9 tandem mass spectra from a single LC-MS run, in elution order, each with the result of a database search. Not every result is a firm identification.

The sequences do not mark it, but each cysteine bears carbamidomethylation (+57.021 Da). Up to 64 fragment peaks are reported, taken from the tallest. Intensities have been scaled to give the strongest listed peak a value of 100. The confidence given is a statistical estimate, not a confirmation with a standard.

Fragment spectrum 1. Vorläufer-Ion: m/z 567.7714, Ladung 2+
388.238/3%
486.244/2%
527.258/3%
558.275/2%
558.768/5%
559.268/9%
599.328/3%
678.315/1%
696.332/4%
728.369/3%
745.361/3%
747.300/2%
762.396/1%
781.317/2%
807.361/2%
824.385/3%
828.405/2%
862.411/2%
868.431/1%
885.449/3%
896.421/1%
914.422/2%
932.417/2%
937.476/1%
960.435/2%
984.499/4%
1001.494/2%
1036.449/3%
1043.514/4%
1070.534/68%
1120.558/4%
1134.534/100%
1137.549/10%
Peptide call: ANGM(ox)ELDGRR [tentative]
Neutral mass: 1133.528 Da
Marked peaks: 388.238 = y(3), 486.244 = y(4)-NH3, 558.768 = precursor-H2O++, 599.328 = y(5)-NH3, 728.369 = y(6)-NH3, 747.300 = b(7), 885.449 = y(8)-CH4SO, 896.421 = b(9)-CH4SO, 932.417 = y(8)-NH3, 960.435 = b(9), 1134.534 = precursor

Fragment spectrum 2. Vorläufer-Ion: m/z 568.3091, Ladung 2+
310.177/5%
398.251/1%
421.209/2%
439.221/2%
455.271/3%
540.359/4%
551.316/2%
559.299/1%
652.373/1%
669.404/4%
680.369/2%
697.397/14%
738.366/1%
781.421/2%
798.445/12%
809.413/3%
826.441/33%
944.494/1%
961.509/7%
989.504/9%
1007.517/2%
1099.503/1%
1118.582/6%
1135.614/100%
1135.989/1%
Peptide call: RIQGIEEYK [confident]
Chemical formula: C50H82N14O16 | Monoisotopic mass: 1134.6033 Da | Error: +0.3 ppm | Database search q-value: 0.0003 | Taxon: Mus musculus | Neutral mass: 1134.604 Da
Marked peaks: 310.177 = y(2), 398.251 = b(3), 421.209 = y(3)-H2O, 439.221 = y(3), 455.271 = b(4), 559.299 = precursor-H2O++, 669.404 = a(6), 680.369 = b(6)-NH3, 697.397 = b(6), 738.366 = y(6), 798.445 = a(7), 809.413 = b(7)-NH3, 826.441 = b(7), 961.509 = a(8), 989.504 = b(8), 1135.614 = precursor

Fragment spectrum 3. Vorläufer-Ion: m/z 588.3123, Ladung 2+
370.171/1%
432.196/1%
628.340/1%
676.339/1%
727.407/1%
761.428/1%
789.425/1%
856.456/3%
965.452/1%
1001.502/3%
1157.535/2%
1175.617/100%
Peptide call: YREVQLPDR [fairly confident]
Chemical formula: C51H82N16O16 | Monoisotopic mass: 1174.6095 Da | Error: +0.5 ppm | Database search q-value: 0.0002 | Taxon: Mus musculus | Neutral mass: 1174.610 Da
Marked peaks: 370.171 = y(3)-NH3, 628.340 = y(5), 676.339 = b(5), 727.407 = y(6), 761.428 = a(6), 789.425 = b(6), 856.456 = y(7), 1001.502 = b(8), 1175.617 = precursor

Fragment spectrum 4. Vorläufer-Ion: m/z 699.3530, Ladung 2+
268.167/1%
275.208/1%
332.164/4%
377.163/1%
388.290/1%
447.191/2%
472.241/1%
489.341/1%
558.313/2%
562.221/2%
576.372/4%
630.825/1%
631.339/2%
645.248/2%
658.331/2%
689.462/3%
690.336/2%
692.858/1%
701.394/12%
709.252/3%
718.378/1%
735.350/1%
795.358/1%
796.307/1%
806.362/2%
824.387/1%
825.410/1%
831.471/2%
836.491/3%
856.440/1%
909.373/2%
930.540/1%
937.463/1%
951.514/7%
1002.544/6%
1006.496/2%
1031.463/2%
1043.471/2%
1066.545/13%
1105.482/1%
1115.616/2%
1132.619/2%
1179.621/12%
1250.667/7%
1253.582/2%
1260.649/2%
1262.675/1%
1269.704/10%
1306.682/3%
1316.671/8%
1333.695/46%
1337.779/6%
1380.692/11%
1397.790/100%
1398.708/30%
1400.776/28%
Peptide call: M(ox)ALDDM(ox)ISTLKK [confident]
Chemical formula: C58H104N14O21S2 | Monoisotopic mass: 1396.6942 Da | Error: -2.0 ppm | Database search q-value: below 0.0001 | Taxon: Mus musculus | Neutral mass: 1396.691 Da
Marked peaks: 268.167 = b(3)-CH4SO, 275.208 = y(2), 332.164 = b(3), 388.290 = y(3), 447.191 = b(4), 489.341 = y(4), 562.221 = b(5), 576.372 = y(5), 689.462 = y(6), 709.252 = b(6), 836.491 = y(7), 909.373 = b(8), 951.514 = y(8), 1002.544 = y(9)-CH4SO, 1066.545 = y(9), 1105.482 = b(10)-H2O, 1179.621 = y(10), 1250.667 = y(11)

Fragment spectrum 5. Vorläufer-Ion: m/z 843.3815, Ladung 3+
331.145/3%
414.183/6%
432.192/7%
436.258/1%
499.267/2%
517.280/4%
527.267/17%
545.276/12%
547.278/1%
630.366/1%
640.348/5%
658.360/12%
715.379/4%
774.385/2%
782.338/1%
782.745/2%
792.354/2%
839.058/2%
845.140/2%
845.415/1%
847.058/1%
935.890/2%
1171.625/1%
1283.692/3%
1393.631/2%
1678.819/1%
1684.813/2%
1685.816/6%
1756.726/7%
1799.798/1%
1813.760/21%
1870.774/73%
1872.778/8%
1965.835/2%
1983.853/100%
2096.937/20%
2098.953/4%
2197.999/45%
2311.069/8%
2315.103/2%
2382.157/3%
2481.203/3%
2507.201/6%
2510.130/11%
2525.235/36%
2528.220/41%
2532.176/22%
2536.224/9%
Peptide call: GCITIIGGGDTATCCAKWNTEDK [fairly confident]
Chemical formula: C103H166N30O38S3 | Monoisotopic mass: 2527.1141 Da | Error: +3.4 ppm | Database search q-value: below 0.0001 | Taxon: Mus musculus | Neutral mass: 2527.123 Da
Marked peaks: 331.145 = b(3), 414.183 = b(4)-H2O, 432.192 = b(4), 517.280 = a(5), 527.267 = b(5)-H2O, 545.276 = b(5), 630.366 = a(6), 640.348 = b(6)-H2O, 658.360 = b(6), 715.379 = b(7), 792.354 = y(6), 935.890 = y(17)++, 1756.726 = y(15), 1813.760 = y(16), 1870.774 = y(17), 1965.835 = y(18)-H2O, 1983.853 = y(18), 2096.937 = y(19), 2197.999 = y(20), 2311.069 = y(21)

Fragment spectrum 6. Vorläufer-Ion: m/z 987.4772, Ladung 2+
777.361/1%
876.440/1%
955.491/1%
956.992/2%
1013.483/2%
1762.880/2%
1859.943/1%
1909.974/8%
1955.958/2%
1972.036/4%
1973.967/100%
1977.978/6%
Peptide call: NPTFM(ox)GLALHCIANVGSR [fairly confident]
Chemical formula: C84H136N26O25S2 | Monoisotopic mass: 1972.9611 Da | Error: -10.8 ppm | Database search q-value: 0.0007 | Taxon: Mus musculus | Neutral mass: 1972.940 Da
Marked peaks: 777.361 = b(7), 876.440 = y(8), 955.491 = precursor-CH4SO++, 1013.483 = y(9), 1762.880 = y(16), 1859.943 = y(17), 1973.967 = precursor

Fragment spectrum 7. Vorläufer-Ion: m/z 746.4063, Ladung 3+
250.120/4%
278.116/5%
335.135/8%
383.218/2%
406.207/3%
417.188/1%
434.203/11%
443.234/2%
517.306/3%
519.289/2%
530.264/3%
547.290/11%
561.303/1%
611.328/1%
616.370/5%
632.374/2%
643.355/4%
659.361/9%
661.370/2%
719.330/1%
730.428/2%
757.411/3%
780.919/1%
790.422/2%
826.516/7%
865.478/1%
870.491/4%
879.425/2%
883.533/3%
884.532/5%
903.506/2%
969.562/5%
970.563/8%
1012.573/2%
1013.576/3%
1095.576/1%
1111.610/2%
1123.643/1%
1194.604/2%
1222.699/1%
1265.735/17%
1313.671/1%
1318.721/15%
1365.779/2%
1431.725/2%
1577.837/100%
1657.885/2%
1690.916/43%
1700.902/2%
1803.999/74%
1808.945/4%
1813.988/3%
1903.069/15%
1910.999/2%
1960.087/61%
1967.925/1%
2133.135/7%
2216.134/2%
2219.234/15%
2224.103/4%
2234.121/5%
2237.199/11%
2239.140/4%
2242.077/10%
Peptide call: NYGVIIPYPPSNRYETLLK [fairly confident]
Chemical formula: C105H161N25O29 | Monoisotopic mass: 2236.1892 Da | Error: +3.5 ppm | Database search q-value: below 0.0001 | Taxon: Mus musculus | Neutral mass: 2236.197 Da
Marked peaks: 250.120 = a(2), 278.116 = b(2), 335.135 = b(3), 406.207 = a(4), 434.203 = b(4), 519.289 = a(5), 530.264 = b(5)-NH3, 547.290 = b(5), 659.361 = y(11)++, 1577.837 = y(13), 1690.916 = y(14), 1803.999 = y(15), 1903.069 = y(16), 1960.087 = y(17), 2237.199 = precursor

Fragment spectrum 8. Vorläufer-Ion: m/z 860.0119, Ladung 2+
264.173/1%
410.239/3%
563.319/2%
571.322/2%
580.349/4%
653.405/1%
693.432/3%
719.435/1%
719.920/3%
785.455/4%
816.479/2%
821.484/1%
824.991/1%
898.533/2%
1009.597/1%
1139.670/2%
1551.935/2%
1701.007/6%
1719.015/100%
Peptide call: APLQGILQLGQDLKPK [fairly confident]
Chemical formula: C78H135N21O22 | Monoisotopic mass: 1718.0091 Da | Error: +0.1 ppm | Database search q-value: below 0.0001 | Taxon: Mus musculus | Neutral mass: 1718.009 Da
Marked peaks: 264.173 = b(3)-H2O, 410.239 = b(4), 563.319 = b(6)-NH3, 580.349 = b(6), 693.432 = b(7), 719.435 = y(13)++, 785.455 = y(7), 821.484 = b(8), 898.533 = y(8), 1139.670 = y(10), 1719.015 = precursor

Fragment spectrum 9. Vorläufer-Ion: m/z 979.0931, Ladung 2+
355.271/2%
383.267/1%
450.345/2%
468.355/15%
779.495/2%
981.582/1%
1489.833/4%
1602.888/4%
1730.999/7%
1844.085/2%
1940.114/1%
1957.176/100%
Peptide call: LLKIPVDTYNNILTVLK [fairly confident]
Chemical formula: C92H157N21O25 | Monoisotopic mass: 1956.1659 Da | Error: +2.9 ppm | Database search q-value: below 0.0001 | Taxon: Mus musculus | Neutral mass: 1956.172 Da
Marked peaks: 355.271 = b(3), 450.345 = b(4)-H2O, 468.355 = b(4), 779.495 = b(7), 1489.833 = y(13), 1602.888 = y(14), 1730.999 = y(15), 1844.085 = y(16), 1957.176 = precursor

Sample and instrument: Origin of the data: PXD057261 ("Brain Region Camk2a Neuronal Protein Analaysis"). Source organism: Mus musculus. Brain tissue sonicated in urea/SDS lysis buffer, lipid and nucleic acid removal, pre-clearing, enrichment of azide-labelled proteins on DBCO agarose beads, digestion, desalting; nanoElute C18 25 cm, 32 min gradient, timsTOF Pro DDA-PASEF. Sample details: extract: BONCAT-labelled protein enrichment (DBCO beads). enzyme=trypsin. Mass spectrometer used: timsTOF Pro.